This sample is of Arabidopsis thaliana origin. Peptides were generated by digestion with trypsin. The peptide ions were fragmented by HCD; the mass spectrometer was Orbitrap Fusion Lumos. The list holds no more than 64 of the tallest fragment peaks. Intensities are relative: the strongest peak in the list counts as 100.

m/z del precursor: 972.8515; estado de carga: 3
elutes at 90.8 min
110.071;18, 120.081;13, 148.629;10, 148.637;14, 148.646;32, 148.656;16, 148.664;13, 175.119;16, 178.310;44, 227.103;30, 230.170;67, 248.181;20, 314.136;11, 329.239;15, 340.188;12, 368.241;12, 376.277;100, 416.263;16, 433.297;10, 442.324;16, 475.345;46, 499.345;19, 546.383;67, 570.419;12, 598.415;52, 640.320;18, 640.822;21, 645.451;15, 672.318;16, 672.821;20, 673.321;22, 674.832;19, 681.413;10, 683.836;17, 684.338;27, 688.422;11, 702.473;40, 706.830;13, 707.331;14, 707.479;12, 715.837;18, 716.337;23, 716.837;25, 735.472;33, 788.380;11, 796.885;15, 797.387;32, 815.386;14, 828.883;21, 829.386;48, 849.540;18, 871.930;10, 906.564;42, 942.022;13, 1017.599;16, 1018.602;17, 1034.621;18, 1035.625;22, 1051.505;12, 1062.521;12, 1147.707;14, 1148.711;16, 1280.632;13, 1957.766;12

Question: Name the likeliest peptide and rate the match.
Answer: [+229.1629]-VLGVHM[+15.9949]C[+57.0215]GEDSPEIIQGFGVAVK[+229.1629], 99%

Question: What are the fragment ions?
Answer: 376.28 (y(1)); 475.35 (y(2)); 546.38 (y(3)); 645.45 (y(4)); 702.47 (y(5)); 849.54 (y(6)); 906.56 (y(7)); 1034.62 (y(8)); 1147.71 (y(9)); 329.24 (b(1)); 442.32 (b(2)); 499.35 (b(3)); 598.42 (b(4)); 735.47 (b(5)); 368.24 (b(5)++); 672.32 (b(10)++); 715.84 (b(11)++); 828.88 (b(13)++); 1017.60 (y(8)-NH3); 706.83 (b(11)-H2O++); 570.42 (a(4)); 707.48 (a(5)); 227.10 (int(PE)); 314.14 (int(SPE)); 340.19 (int(PEI)); 110.07 (imm(H)); 120.08 (imm(F)); 230.17 (cleaved tag); 672.82 (b(10)++ 13C); 673.32 (b(10)++ 13C2); 707.33 (b(11)-H2O++ 13C); 716.34 (b(11)++ 13C); 716.84 (b(11)++ 13C2); 1018.60 (y(8)-NH3 13C); 1035.63 (y(8) 13C); 1148.71 (y(9) 13C)

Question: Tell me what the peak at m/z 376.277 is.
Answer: m/z 376.277, ion y(1), the last residue (K), charge 1+.

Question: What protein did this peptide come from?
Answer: Glutathione reductase, chloroplastic (EMB2360, P42770), residues 492 to 514 (shared; other genes: 2).